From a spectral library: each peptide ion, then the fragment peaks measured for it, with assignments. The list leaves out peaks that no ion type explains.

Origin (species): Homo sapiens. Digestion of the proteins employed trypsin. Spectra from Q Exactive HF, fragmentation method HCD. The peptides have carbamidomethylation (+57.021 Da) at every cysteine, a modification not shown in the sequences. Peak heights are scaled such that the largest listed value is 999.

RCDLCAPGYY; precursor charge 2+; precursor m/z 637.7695
136.076 999 Imm-Y
182.081 193 y(1)
226.119 63 int(APG)
318.145 159 int(PGY)
345.143 116 y(2)
432.166 87 b(3)
499.217 143 y(4)
705.276 141 b(5)
748.323 477 a(6)
776.318 359 b(6)
873.367 84 b(7)
902.393 89 a(8)
930.391 363 b(8)
Confidence: 0.99